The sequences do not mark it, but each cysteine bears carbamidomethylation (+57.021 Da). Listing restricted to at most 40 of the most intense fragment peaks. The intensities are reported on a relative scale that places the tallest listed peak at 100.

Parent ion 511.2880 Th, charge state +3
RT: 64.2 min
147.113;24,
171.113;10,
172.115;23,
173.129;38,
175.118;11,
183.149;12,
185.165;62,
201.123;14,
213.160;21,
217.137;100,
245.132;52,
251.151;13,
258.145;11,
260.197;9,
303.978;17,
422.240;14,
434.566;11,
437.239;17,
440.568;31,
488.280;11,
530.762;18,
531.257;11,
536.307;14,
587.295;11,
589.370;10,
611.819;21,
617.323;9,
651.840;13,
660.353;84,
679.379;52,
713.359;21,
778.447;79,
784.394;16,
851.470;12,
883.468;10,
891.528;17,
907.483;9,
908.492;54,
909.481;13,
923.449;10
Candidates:
- VLPPLEVASDNHLK, almost certain, 99%
Mods: none
Monoisotopic mass: 1530.8406 Da
Mass error: +1.0 ppm
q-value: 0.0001
Species: Bos taurus
Stretches of unproven order: V1-L2, P4-E6, S9-H12
Peaks accounted for:
660.353	y12++
185.165	a2
440.568	y12+++
147.113	y1
213.160	b2
611.819	y11++
713.359	y6
437.239	internal PPLE
784.394	y7
536.307	internal PPLEV
651.840	y12-NH3++
258.145	internal VAS
883.468	y8
260.197	y2

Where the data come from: The sample was prepared from Bos taurus. Sample details: material: testes parenchyma. The peptides come from proteins digested with trypsin. Acquisition: HCD on Q Exactive.